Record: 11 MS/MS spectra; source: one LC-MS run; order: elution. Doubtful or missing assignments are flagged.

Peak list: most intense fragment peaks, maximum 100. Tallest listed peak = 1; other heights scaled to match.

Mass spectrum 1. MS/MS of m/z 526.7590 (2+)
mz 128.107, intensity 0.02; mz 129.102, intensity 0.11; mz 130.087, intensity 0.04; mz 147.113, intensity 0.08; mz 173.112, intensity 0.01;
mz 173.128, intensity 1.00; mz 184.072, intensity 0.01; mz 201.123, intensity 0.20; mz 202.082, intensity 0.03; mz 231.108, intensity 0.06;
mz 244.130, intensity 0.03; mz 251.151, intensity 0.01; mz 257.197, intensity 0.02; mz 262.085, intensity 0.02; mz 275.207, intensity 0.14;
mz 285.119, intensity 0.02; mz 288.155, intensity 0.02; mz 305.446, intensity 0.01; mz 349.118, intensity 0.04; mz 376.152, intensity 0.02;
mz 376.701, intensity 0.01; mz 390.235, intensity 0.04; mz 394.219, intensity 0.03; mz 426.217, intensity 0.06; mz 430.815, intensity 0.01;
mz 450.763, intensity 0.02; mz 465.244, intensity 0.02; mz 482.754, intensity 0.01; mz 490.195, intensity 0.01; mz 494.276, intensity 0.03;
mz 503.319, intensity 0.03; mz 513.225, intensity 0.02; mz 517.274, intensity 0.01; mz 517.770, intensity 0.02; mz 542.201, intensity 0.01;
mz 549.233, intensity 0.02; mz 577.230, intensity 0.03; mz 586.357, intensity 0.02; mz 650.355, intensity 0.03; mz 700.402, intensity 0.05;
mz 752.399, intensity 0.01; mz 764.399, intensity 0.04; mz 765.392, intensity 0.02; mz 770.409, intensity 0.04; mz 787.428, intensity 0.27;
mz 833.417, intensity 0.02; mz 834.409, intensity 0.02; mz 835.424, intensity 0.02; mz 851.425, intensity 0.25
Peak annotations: nothing assigned
Interpretation: unknown

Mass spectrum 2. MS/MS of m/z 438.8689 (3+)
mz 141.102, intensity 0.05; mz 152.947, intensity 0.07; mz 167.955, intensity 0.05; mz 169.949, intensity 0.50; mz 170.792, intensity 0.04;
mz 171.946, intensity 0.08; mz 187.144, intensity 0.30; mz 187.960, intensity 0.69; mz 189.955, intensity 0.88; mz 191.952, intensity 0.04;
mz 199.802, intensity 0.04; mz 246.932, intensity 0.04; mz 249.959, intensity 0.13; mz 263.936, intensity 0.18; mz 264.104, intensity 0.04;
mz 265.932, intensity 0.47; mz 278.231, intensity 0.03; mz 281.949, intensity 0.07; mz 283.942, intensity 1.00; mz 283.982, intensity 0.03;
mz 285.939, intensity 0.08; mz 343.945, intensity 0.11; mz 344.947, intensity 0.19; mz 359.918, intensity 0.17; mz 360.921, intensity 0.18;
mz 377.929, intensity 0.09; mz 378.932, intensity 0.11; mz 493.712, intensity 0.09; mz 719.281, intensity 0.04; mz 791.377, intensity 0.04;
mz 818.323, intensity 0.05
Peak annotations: nothing assigned
Interpretation: unidentified

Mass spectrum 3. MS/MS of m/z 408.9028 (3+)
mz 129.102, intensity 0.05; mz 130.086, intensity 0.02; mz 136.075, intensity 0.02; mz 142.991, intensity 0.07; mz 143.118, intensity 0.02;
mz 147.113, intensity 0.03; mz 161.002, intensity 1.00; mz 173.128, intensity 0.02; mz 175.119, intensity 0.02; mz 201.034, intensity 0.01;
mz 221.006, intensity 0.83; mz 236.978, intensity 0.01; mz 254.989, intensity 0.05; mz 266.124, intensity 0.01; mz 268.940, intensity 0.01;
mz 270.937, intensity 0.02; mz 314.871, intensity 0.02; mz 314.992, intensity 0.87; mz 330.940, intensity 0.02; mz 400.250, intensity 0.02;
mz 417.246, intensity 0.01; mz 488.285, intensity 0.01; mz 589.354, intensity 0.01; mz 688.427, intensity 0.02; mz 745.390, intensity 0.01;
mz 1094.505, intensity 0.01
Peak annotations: nothing assigned
Interpretation: unknown

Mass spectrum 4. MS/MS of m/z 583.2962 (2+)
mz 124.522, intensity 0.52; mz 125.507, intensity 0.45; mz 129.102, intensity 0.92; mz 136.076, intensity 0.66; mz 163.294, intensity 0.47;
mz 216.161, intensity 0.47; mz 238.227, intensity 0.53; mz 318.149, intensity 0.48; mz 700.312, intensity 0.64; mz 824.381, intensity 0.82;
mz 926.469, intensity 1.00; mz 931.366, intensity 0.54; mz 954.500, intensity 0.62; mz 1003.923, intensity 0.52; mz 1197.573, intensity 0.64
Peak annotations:
129.102: y1-H2O
136.076: imm Y
700.312: b6
824.381: y6
Interpretation: DILNDERYK
Est. probability: 60%

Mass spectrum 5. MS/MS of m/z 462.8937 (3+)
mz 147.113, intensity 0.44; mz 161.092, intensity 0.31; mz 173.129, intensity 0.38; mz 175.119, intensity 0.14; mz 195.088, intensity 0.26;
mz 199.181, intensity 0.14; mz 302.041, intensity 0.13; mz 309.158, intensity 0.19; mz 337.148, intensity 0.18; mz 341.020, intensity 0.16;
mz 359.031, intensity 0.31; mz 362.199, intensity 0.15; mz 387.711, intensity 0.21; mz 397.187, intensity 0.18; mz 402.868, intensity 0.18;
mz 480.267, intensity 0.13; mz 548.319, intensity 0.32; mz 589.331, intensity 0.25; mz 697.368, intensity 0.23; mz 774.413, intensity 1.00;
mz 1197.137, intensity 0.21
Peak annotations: nothing assigned
Interpretation: unassigned

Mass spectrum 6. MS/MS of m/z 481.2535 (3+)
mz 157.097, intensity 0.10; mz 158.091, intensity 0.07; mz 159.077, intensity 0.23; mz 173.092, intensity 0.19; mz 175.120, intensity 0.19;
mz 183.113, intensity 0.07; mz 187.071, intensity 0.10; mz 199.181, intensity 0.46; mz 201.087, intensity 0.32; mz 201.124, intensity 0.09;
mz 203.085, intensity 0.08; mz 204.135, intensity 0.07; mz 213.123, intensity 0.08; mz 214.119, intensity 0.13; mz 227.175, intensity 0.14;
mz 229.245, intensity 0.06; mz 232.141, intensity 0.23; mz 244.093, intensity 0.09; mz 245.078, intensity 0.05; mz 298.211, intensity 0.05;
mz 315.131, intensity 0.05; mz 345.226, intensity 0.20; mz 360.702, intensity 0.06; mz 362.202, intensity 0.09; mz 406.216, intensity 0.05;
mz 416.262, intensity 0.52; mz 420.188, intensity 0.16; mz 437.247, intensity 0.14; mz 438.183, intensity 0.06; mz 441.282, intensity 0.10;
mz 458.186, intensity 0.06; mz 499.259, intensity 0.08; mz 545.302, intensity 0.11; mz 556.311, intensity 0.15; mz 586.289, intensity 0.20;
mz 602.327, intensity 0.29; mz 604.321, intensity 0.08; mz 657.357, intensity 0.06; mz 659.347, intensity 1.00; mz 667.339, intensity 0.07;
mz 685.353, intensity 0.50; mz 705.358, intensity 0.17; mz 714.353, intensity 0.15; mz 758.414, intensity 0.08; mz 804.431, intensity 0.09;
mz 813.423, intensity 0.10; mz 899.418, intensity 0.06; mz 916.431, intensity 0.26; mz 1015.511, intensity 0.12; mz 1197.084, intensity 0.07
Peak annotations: nothing assigned
Interpretation: not identified

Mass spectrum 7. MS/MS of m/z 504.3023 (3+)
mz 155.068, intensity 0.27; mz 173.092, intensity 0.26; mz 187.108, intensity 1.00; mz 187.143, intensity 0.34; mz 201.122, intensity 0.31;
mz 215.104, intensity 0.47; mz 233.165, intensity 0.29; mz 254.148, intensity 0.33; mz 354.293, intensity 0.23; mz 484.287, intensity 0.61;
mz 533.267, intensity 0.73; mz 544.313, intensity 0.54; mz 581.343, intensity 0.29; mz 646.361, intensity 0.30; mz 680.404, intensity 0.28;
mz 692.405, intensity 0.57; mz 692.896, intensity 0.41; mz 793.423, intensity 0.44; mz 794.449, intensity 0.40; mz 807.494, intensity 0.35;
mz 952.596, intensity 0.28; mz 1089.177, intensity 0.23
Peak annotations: nothing assigned
Interpretation: not identified

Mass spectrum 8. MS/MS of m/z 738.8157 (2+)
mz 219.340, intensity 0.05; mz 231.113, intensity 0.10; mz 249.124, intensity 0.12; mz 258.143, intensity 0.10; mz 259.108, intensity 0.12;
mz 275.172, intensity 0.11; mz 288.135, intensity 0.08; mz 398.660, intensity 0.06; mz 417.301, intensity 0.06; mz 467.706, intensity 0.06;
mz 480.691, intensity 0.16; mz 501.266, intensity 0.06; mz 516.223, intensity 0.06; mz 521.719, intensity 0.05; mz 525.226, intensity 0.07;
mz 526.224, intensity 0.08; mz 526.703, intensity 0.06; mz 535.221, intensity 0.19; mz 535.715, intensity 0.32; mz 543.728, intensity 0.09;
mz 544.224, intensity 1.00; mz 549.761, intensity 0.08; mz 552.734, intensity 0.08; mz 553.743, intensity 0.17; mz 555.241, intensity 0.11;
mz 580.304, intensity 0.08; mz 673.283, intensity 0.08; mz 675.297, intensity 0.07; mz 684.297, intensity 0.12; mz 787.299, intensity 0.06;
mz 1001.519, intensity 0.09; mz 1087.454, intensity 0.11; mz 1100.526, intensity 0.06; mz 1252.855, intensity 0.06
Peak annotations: nothing assigned
Interpretation: none found

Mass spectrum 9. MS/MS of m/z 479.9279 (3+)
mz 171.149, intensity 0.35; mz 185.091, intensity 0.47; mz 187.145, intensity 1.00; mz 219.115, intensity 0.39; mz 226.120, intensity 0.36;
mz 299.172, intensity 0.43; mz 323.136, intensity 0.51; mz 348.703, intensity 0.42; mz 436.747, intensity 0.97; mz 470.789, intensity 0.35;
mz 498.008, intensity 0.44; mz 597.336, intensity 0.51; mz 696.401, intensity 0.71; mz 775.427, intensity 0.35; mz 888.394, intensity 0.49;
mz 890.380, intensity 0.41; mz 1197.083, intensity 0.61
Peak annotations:
299.172: y5²⁺
348.703: y6²⁺
597.336: y5
696.401: y6
Interpretation: DNKVDGIVHEALK
Est. probability: 60%

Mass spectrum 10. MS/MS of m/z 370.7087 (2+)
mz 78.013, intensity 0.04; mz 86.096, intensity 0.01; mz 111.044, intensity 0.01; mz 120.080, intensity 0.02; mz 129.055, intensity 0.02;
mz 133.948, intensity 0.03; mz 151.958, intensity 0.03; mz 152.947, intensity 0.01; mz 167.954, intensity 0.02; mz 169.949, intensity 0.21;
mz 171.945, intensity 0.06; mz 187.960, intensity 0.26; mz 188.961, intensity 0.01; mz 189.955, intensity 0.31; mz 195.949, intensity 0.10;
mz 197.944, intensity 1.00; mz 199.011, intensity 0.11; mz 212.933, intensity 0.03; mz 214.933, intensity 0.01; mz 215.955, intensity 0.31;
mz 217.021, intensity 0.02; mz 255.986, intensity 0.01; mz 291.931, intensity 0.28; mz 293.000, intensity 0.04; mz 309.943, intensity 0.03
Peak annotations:
120.080: imm F
Interpretation: FGFGGKK
Est. probability: 40%

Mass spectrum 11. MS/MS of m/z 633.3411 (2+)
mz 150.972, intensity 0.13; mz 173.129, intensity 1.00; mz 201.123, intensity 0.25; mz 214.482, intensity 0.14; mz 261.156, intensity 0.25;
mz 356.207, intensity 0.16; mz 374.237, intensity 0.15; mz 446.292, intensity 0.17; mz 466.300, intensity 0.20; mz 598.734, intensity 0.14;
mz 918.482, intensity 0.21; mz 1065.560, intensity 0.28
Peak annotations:
173.129: a2
201.123: b2
261.156: y2
374.237: y3
918.482: y8
1065.560: y9
Interpretation: SIFSTNEILNK
Est. probability: 90%
Intensity explained: 69%
Backbone bonds with an ion: 4 of 10
Order not shown by the fragments: S1-I2, S4-I8, N10-K11

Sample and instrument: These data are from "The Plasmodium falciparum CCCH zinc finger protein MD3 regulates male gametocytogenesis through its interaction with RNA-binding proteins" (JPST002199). The study asks how the CCCH zinc finger protein MD3 controls male gametocyte development in Plasmodium falciparum. Proximity labelling (BioID) of MD3 in gametocytes, followed by mass spectrometry of the biotinylated proteins, was used to map its interaction network. Conditions of this sample: organism: Plasmodium falciparum. The proteins underwent trypsin digestion. Method used for fragmentation: HCD.